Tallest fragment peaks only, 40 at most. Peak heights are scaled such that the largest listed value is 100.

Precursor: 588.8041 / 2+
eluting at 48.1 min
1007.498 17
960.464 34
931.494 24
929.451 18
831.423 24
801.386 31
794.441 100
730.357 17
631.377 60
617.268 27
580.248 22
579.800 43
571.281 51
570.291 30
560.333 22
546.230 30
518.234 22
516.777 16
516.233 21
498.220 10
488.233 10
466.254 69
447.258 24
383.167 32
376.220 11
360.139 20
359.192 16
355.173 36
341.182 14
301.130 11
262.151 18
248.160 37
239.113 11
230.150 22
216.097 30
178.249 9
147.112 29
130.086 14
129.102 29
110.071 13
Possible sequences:
  GSTHYALAQTK (confidence 99%)
PTMs: none
Chemical formula: C51H81N15O17
Monoisotopic mass: 1175.5935 Da
Cleavages seen: 9 of 10
Precursor neutral mass: 1175.594 Da
Stretches of unproven order: G1-S2
What each peak is:
1007.498 17 ?
960.464 34 ?
931.494 24 y8
929.451 18 b9
831.423 24 ?
801.386 31 b8
794.441 100 y7
730.357 17 b7
631.377 60 y6
617.268 27 b6
580.248 22 ?
579.800 43 p-H2O++
571.281 51 ?
570.291 30 ?
560.333 22 y5
546.230 30 b5
518.234 22 a5
516.777 16 y9++
516.233 21 ?
498.220 10 ?
488.233 10 ?
466.254 69 y8++
447.258 24 y4
383.167 32 b4
376.220 11 y3
360.139 20 ?
359.192 16 y3-NH3
355.173 36 a4
341.182 14 ?
301.130 11 int(HY)
262.151 18 ?
248.160 37 y2
239.113 11 int(TH)
230.150 22 y2-H2O
216.097 30 ?
178.249 9 ?
147.112 29 y1
130.086 14 y1-NH3
129.102 29 y1-H2O
110.071 13 immonium H

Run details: Sample conditions: organism: Saccharomyces cerevisiae. Proteolytic enzyme: trypsin. Spectra were acquired by HCD fragmentation.